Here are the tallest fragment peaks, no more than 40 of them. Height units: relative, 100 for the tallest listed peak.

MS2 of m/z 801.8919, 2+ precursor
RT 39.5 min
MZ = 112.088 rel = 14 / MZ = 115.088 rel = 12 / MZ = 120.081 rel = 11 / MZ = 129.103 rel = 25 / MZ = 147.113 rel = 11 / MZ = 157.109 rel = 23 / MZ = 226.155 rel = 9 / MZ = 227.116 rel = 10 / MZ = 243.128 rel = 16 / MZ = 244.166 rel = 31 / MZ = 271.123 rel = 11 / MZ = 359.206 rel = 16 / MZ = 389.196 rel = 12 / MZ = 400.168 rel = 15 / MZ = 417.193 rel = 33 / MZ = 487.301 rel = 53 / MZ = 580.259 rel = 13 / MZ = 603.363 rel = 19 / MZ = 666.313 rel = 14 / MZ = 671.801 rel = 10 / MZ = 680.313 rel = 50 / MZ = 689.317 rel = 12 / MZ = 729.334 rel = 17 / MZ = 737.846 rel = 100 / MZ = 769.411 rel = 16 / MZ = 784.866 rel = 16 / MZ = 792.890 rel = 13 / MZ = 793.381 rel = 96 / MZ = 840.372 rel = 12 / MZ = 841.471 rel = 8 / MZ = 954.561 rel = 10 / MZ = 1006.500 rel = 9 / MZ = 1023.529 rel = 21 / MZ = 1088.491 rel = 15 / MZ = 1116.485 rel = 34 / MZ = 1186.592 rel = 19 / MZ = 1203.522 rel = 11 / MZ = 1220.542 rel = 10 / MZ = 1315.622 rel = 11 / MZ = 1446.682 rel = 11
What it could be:
- RMEYPYFESRPK 0.99
Formula: C73H107N19O20S
Mass error: +2.0 ppm
Bonds covered: 8 of 11
Explained peaks:
MZ = 112.088 rel = 14 label = immonium R-NH3 / MZ = 115.088 rel = 12 label = unassigned / MZ = 120.081 rel = 11 label = immonium F / MZ = 129.103 rel = 25 label = y1-H2O / MZ = 147.113 rel = 11 label = y1 / MZ = 157.109 rel = 23 label = unassigned / MZ = 226.155 rel = 9 label = y2-H2O / MZ = 227.116 rel = 10 label = unassigned / MZ = 243.128 rel = 16 label = unassigned / MZ = 244.166 rel = 31 label = y2 / MZ = 271.123 rel = 11 label = b2-NH3 / MZ = 359.206 rel = 16 label = unassigned / MZ = 389.196 rel = 12 label = a3 / MZ = 400.168 rel = 15 label = b3-NH3 / MZ = 417.193 rel = 33 label = b3 / MZ = 487.301 rel = 53 label = y4 / MZ = 580.259 rel = 13 label = b4 / MZ = 603.363 rel = 19 label = unassigned / MZ = 666.313 rel = 14 label = unassigned / MZ = 671.801 rel = 10 label = b10-NH3^2 / MZ = 680.313 rel = 50 label = b10^2 / MZ = 689.317 rel = 12 label = unassigned / MZ = 729.334 rel = 17 label = unassigned / MZ = 737.846 rel = 100 label = unassigned / MZ = 769.411 rel = 16 label = unassigned / MZ = 784.866 rel = 16 label = unassigned / MZ = 792.890 rel = 13 label = p-H2O^2 / MZ = 793.381 rel = 96 label = p-NH3^2 / MZ = 840.372 rel = 12 label = b6 / MZ = 841.471 rel = 8 label = unassigned / MZ = 954.561 rel = 10 label = unassigned / MZ = 1006.500 rel = 9 label = y8-NH3 / MZ = 1023.529 rel = 21 label = y8 / MZ = 1088.491 rel = 15 label = a8 / MZ = 1116.485 rel = 34 label = b8 / MZ = 1186.592 rel = 19 label = y9 / MZ = 1203.522 rel = 11 label = b9 / MZ = 1220.542 rel = 10 label = unassigned / MZ = 1315.622 rel = 11 label = unassigned / MZ = 1446.682 rel = 11 label = y11

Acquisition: The study's record names Candidatus Kuenenia stuttgartensis and Candidatus Brocadia sapporoensis. Conditions of this sample: material: enrichment culture biomass. Cleavage enzyme: trypsin. MS2 spectra: HCD, acquired on Q Exactive.